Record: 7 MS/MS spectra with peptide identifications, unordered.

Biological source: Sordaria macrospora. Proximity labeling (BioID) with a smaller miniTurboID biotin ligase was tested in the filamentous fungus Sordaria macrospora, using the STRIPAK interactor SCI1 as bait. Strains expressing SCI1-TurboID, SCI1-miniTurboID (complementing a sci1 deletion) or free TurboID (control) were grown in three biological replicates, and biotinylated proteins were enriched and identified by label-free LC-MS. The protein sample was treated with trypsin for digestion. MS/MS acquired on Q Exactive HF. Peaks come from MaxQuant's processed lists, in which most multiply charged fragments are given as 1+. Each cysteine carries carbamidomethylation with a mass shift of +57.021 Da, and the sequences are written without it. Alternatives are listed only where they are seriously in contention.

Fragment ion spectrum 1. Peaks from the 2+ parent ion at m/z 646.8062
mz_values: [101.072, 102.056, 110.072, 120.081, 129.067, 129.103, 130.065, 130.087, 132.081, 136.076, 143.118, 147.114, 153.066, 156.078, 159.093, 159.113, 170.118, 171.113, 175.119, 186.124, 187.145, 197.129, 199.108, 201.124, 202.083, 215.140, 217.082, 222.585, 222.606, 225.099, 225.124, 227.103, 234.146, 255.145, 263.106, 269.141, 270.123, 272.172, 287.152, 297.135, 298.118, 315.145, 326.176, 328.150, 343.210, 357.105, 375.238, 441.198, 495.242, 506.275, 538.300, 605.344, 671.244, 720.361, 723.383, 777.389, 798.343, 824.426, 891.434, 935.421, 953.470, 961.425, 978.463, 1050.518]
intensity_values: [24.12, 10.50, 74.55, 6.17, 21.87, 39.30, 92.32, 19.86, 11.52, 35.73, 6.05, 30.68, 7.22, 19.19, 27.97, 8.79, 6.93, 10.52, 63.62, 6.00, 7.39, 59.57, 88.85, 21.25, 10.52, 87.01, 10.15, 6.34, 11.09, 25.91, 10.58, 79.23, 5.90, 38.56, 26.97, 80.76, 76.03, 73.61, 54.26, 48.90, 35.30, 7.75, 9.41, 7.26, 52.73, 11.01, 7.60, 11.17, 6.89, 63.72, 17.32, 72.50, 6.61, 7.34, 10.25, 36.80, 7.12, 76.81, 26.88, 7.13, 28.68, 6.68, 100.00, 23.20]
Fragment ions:
m/z 175.119: y1
m/z 272.172: y2
m/z 343.210: y3
m/z 506.275: y4
m/z 605.344: y5
m/z 720.361: y6
m/z 777.389: y7
m/z 891.434: y8
m/z 978.463: y9
m/z 315.145: b2
m/z 255.145: y2-17
m/z 297.135: b2-18
m/z 298.118: b2-17
m/z 671.244: b6-17
m/z 101.072: a1
m/z 287.152: a2
m/z 136.076: immonium Y
m/z 159.093: immonium W
Peptide candidates:
1) QWSNGDVYAPR (confidence 99%)

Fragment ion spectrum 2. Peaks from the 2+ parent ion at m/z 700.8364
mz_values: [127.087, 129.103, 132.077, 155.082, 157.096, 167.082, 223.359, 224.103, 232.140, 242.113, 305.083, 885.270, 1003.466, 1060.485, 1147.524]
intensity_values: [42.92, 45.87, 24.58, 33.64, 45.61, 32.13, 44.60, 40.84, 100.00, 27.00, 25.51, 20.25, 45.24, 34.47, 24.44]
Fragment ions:
m/z 232.140: y2
m/z 1003.466: y9
m/z 1060.485: y10
m/z 1147.524: y11
m/z 157.096: b2
m/z 129.103: a2
m/z 127.087: internal GP-28
m/z 155.082: internal GP
m/z 224.103: internal GPS-18
m/z 242.113: internal GPS
Peptide candidates:
1) VGPSGPTSLEEDGR (confidence 90%)

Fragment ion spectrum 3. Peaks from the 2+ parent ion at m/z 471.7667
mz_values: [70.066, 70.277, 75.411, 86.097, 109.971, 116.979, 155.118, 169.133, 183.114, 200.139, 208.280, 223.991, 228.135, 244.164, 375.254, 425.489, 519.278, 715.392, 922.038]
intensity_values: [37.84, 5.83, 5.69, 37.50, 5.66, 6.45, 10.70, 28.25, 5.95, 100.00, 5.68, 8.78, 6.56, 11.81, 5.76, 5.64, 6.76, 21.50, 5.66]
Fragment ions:
m/z 244.164: y2
m/z 519.278: y5
m/z 715.392: y7
m/z 228.135: b2
m/z 200.139: a2
m/z 70.066: immonium P
m/z 86.097: immonium L/I
Peptide candidates:
1) NIPVSSTPK (confidence 90%)

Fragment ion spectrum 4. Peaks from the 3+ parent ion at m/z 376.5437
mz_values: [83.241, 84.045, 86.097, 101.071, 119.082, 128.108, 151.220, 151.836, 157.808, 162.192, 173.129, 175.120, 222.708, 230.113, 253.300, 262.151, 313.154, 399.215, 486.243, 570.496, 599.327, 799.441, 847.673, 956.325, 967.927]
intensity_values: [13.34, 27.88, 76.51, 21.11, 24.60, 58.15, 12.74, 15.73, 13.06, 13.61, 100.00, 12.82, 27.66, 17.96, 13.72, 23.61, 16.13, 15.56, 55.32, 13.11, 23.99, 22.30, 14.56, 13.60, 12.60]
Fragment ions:
m/z 175.120: y1
m/z 262.151: y2
m/z 399.215: y3
m/z 486.243: y4
m/z 599.327: y5
m/z 799.441: y7
m/z 173.129: a2
m/z 230.113: internal TQ
m/z 84.045: immonium Q-17
m/z 86.097: immonium L/I
m/z 101.071: immonium Q
Peptide candidates:
1) VTQTVLSHSR (confidence 99%)

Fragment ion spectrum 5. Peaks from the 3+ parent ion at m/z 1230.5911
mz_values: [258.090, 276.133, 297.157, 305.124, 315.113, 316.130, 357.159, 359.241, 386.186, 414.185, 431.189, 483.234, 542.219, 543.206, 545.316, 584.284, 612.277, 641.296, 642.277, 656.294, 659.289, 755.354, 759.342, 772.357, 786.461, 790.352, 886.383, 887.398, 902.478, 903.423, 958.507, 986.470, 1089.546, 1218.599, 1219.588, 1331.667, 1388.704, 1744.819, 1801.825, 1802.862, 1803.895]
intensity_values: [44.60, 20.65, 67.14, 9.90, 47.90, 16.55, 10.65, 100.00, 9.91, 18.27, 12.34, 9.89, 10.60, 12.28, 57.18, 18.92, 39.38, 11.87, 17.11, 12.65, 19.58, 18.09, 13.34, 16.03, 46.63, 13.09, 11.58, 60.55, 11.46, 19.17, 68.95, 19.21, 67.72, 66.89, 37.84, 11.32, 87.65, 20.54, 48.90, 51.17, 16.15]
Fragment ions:
m/z 359.241: y3
m/z 545.316: y4
m/z 786.461: y6
m/z 958.507: y8
m/z 1089.546: y9
m/z 1218.599: y10
m/z 1331.667: y11
m/z 1388.704: y12
m/z 1744.819: y15
m/z 903.423: b9
m/z 656.294: b7-17
m/z 755.354: b8-17
m/z 886.383: b9-17
m/z 258.090: internal PC
m/z 276.133: internal FQ
m/z 297.157: internal PAQ
m/z 315.113: internal GPC
m/z 316.130: internal WE
m/z 357.159: internal PCV
m/z 483.234: internal PAQW
m/z 612.277: internal PAQWE
m/z 759.342: internal PAQWEF
Peptide candidates:
1) ISGTNAEVMPAQWEFQVGPCVGIEMGDQLWLAR (confidence 90%)

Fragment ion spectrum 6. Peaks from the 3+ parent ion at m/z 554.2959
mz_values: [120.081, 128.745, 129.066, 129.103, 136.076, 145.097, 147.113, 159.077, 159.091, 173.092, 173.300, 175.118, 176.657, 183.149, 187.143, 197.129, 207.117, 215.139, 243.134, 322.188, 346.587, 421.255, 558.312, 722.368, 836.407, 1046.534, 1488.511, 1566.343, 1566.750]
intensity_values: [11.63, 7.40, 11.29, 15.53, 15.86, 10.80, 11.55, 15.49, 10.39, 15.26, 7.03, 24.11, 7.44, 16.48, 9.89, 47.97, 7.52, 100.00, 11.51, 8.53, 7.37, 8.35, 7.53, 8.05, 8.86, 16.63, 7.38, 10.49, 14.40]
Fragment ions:
m/z 175.118: y1
m/z 322.188: y2
m/z 421.255: y3
m/z 558.312: y4
m/z 836.407: y6
m/z 1046.534: y8
m/z 243.134: b2
m/z 215.139: a2
m/z 145.097: internal TA-28
m/z 159.077: internal AS
m/z 173.092: internal TA
m/z 120.081: immonium F
m/z 136.076: immonium Y
Peptide candidates:
1) EIITASPLDYHVFR (confidence 99%)

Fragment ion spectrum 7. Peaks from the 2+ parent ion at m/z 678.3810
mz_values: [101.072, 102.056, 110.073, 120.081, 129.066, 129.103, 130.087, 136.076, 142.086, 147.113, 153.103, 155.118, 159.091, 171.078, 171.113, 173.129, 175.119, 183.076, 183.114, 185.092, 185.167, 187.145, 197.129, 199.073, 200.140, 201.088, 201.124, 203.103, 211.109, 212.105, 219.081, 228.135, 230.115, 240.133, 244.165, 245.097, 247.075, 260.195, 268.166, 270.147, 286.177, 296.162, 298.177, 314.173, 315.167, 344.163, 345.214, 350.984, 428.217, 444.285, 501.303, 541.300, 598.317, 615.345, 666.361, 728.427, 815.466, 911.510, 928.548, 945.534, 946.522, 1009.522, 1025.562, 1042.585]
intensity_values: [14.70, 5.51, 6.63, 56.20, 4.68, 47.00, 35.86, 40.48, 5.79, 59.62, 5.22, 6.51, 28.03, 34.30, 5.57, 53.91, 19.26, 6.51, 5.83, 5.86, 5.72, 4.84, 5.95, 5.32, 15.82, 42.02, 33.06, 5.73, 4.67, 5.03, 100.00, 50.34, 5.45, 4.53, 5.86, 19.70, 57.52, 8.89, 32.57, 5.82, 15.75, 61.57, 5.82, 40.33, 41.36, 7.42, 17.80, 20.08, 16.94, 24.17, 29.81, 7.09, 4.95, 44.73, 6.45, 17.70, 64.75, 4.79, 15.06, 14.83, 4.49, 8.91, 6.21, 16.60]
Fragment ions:
m/z 147.113: y1
m/z 260.195: y2
m/z 444.285: y4
m/z 501.303: y5
m/z 615.345: y6
m/z 728.427: y7
m/z 815.466: y8
m/z 928.548: y9
m/z 1042.585: y10
m/z 201.088: b2
m/z 314.173: b3
m/z 428.217: b4
m/z 541.300: b5
m/z 1009.522: b10
m/z 129.103: y1-18
m/z 130.087: y1-17
m/z 598.317: y6-17
m/z 911.510: y9-17
m/z 1025.562: y10-17
m/z 183.076: b2-18
m/z 296.162: b3-18
m/z 286.177: a3
m/z 298.177: internal PSI
m/z 315.167: internal SLN
Peptide candidates:
1) [Acetyl]-ASLNLSINGPSIK (confidence 99%)